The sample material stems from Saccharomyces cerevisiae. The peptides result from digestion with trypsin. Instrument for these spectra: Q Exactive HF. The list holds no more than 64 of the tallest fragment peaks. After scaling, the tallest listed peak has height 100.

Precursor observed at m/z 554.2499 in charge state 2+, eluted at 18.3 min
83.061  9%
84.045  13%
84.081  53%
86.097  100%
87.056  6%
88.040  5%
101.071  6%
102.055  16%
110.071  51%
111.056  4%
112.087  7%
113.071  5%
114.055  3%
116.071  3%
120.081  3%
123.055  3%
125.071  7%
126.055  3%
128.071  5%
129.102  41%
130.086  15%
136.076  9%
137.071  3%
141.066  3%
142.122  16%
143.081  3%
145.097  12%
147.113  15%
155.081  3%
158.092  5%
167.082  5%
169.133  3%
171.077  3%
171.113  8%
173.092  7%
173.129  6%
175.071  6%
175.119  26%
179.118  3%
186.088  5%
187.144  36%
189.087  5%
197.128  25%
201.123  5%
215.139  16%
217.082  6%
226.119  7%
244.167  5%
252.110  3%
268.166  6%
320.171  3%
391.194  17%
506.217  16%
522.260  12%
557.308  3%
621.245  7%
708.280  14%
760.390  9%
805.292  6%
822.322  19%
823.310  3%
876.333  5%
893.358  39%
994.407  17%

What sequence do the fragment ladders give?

The precursor at m/z 554.2499 with charge 2+ has a neutral mass of 1106.485 Da.

y ladder as read from the C-terminus, with water plus a proton (19.018) as the base:
y1 175.119: +156.101 = R
y3 391.194: +216.075 = a gap that may be C + L/I, or D + T, or E + S (this step gives no order)
y4 506.217: +115.023 = D
y5 621.245: +115.028 = D
y6 708.280: +87.035 = S
y7 822.322: +114.042 = N
y8 893.358: +71.036 = A
y9 994.407: +101.049 = T
MH+ minus the last y ion: 113.09 = L/I

Together the steps give LTANSDD<gap 216.075>R, with each open stretch written as its mass. L is written for L/I.

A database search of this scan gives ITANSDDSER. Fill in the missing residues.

216.075 = SE (calculated 216.075)
Total: 1106.484 Da calculated, 1106.485 Da from the precursor.

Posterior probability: 99%
Fragment assignments:
  84.045 E-H2O immonium
  86.097 L/I immonium
  87.056 N immonium
  88.040 D immonium
  102.055 E immonium
  112.087 R-NH3 immonium
  145.097 int TA-CO
  155.081 int TA-H2O
  158.092 y1-NH3
  173.092 int TA
  175.119 y1
  186.088 int AN
  187.144 a2
  189.087 int SE-CO
  197.128 b2-H2O
  215.139 b2
  217.082 int SE
  268.166 b3-H2O
  391.194 y3
  506.217 y4
  621.245 y5
  708.280 y6
  805.292 y7-NH3
  822.322 y7
  876.333 y8-NH3
  893.358 y8
  994.407 y9